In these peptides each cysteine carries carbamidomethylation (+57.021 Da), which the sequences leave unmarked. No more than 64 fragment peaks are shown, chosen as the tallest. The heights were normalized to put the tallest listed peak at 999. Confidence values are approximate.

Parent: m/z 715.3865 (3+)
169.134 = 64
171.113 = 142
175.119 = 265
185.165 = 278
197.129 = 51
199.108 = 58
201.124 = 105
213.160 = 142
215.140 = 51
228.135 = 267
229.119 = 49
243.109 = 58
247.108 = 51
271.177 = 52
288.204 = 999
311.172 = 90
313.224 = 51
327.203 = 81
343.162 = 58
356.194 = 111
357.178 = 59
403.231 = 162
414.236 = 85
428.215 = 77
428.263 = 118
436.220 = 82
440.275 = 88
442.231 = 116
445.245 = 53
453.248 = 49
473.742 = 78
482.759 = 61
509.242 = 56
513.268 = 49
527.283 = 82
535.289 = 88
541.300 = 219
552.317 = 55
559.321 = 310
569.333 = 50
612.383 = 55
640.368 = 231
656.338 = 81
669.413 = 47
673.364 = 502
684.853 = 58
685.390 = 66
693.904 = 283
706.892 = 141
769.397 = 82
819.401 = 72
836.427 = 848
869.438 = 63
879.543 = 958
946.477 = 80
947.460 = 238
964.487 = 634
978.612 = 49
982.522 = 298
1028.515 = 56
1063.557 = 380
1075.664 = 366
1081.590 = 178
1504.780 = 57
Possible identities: {"VLGGLEAPTSGVVQYNGVDLR": "very strong, 99%"}
Molecular formula: C94H154N26O31
Monoisotopic mass: 2143.1273 Da
Share of listed intensity explained: 66%
Bond coverage: 13 of 20
Species: Candidatus Nitrospira
Neutral mass: 2143.138 Da
Residues the ladder does not order: V1-L2, L5-E6, P8-G11, G17-V18
Annotation:
288.204 y2
836.427 y7
964.487 y8
673.364 y6
1063.557 y9
559.321 y5
982.522 b11
185.165 a2
228.135 VQ internal
175.119 y1
947.460 y8-NH3
640.368 b7
541.300 PTSGVV internal
1081.590 b12
403.231 y3
171.113 LG internal
213.160 b2
442.231 PTSGV internal
201.124 DL-CO internal
327.203 b4
656.338 y6-NH3
946.477 y8-H2O
473.742 y8-H2O++
819.401 y7-NH3
357.178 GGLE internal
199.108 PT internal
343.162 PTSG internal
1504.780 y14
271.177 y2-NH3
569.333 b6
229.119 DL internal

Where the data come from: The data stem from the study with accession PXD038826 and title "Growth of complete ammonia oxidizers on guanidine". Taxonomy: Candidatus Nitrospira inopinata. Peptides were generated by digestion with trypsin. Acquisition: HCD on Q Exactive HF.